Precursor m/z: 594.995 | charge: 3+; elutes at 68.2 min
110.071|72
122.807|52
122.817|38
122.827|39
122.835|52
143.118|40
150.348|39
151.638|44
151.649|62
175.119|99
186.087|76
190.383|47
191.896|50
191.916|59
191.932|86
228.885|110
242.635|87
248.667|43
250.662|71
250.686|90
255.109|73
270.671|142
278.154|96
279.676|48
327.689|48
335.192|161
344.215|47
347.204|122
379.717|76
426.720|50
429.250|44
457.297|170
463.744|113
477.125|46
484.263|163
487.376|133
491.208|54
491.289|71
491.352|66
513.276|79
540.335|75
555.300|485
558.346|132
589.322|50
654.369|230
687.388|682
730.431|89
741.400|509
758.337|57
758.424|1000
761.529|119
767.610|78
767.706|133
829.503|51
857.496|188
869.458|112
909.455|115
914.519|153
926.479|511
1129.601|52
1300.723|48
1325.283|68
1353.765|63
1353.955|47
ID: [+229.1629]-NITEAVGQSVAHTAR
Certainty: almost certain, 99%
Elemental formula: C72[13C]4H128N23[15N]O25
Calculated monoisotopic mass: 1781.9587 Da
Matched intensity: 70%
Cleavages seen: 13 of 14
Protein: Pyruvate kinase (pyk, A0A7Y7UHL5)
Position in protein: 357-371
Taxon: Lacticaseibacillus rhamnosus
Observed mass: 1781.963 Da
Fragment annotation: 758.424 (b5), 687.388 (b4), 926.479 (y9), 741.400 (y7), 555.300 (y5), 654.369 (y6), 857.496 (b6), 457.297 (b2), 484.263 (y4), 914.519 (b7), 558.346 (b3), 347.204 (y3), 909.455 (y9-NH3), 463.744 (y9²⁺), 869.458 (y8), 175.119 (y1), 278.154 (y5²⁺), 730.431 (a5), 242.635 (y4²⁺), 513.276 (y10²⁺), 186.087 (int GQ), 540.335 (b3-H2O), 110.071 (imm. H), 1129.601 (b9), 829.503 (a6), 426.720 (y8-NH3²⁺), 589.322 (precursor-NH3³⁺), 327.689 (y6²⁺), 344.215 (b1)

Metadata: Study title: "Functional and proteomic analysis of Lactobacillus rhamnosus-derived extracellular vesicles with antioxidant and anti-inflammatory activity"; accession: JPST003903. The sample derives from Lacticaseibacillus rhamnosus. Conditions of this sample: strain: BS-Pro-8 (KCTC 15876BP); material: bacterial vesicles (extracellular vesicles and cell-derived vesicles, pooled); method: TMT 6-plex, nano-LC C18, Orbitrap Exploris 480; tmt channels: extracellular vesicles and cell-derived vesicles. For digestion, trypsin was used. Ion dissociation was performed by HCD.